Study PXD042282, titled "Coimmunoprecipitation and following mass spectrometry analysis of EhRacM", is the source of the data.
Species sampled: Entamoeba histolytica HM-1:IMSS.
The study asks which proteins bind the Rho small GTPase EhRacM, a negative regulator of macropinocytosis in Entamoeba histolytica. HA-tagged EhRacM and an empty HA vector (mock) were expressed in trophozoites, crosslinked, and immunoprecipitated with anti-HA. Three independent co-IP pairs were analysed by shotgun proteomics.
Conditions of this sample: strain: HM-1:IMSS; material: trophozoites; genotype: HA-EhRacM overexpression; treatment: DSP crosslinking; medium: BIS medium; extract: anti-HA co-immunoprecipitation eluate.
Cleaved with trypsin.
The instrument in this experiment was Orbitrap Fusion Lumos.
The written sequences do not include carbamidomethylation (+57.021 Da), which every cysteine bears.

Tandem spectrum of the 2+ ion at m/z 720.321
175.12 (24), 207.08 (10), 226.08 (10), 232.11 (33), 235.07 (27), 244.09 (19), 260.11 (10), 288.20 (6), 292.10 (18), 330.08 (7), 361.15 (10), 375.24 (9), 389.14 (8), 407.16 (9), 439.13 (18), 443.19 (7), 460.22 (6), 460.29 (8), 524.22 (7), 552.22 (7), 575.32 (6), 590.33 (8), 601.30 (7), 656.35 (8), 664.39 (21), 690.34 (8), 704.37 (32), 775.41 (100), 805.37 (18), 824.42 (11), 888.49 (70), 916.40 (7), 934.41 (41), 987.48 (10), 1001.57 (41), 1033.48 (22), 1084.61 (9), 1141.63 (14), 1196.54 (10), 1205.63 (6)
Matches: {"ENYVEDDDATLR": "99%"}
Chemical formula: C59H90N16O26
Calculated mass: 1438.6212 Da
Intensity explained: 28%
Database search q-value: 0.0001
Order taken from the database: E1-N2, A9-T10
Annotation:
175.12 24 y1
207.08 10 ?
226.08 10 b2-H2O
232.11 33 ?
235.07 27 ?
244.09 19 b2
260.11 10 ?
288.20 6 y2
292.10 18 ?
330.08 7 ?
361.15 10 ?
375.24 9 ?
389.14 8 b3-H2O
407.16 9 b3
439.13 18 ?
443.19 7 ?
460.22 6 ?
460.29 8 y4
524.22 7 ?
552.22 7 ?
575.32 6 y5
590.33 8 ?
601.30 7 ?
656.35 8 ?
664.39 21 ?
690.34 8 y6
704.37 32 ?
775.41 100 ?
805.37 18 y7
824.42 11 ?
888.49 70 ?
916.40 7 y8-H2O
934.41 41 y8
987.48 10 ?
1001.57 41 ?
1033.48 22 y9
1084.61 9 ?
1141.63 14 ?
1196.54 10 y10
1205.63 6 ?
Apparently also in the isolation window: M(ox)SGM(ox)LLANNTSIR (2+, m/z 720.35): 235.07 (b2) | 292.10 (b3) | 375.24 (y3) | 439.13 (b4) | 552.22 (b5) | 590.33 (y5) | 704.37 (y6) | 775.41 (y7) | 888.49 (y8) | 1001.57 (y9) | 1205.63 (y11)